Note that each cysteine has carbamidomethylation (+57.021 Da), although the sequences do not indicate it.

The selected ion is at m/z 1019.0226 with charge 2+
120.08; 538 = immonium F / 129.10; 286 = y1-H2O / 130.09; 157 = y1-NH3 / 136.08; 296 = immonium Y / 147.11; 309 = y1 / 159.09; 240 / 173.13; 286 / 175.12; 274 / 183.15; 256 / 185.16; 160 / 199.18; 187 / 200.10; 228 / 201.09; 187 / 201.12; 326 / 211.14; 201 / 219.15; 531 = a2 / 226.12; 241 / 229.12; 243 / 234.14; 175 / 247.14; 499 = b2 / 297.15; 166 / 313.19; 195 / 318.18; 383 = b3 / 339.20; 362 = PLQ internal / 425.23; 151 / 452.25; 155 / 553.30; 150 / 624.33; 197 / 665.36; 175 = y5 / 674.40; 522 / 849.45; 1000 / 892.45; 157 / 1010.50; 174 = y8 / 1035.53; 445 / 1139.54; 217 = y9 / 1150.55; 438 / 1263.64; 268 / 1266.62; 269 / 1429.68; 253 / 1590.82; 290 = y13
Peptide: FVAEPLQLEDMVYNIQK [very likely, 90%]
Mods: none
Elemental formula: C93H145N21O28S
Theoretical neutral mass: 2036.0289 Da
Error: +0.9 ppm
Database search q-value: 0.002
Source protein: Mitochondrial-processing peptidase subunit beta (LOC118271558, A0A2H1VE55)
Position in protein: 344-360
Protein's organism: Spodoptera frugiperda
Specificity: one end was not made by the enzyme
Order not shown by the fragments: F1-V2, P5-L8, D10-V12, Y13-Q16

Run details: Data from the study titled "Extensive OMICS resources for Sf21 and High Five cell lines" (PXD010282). Species listed for the study: Spodoptera frugiperda and Trichoplusia ni. Experimental condition: strain: Sf21; material: cells; extract: tryptic peptides, high pH reversed-phase prefractionated; method: MaxQuant Andromeda peak list, HCD FTMS. Proteolysis was carried out with trypsin. These are deconvoluted peaks, so an ion of higher charge, the precursor included, can appear at its 1+ m/z.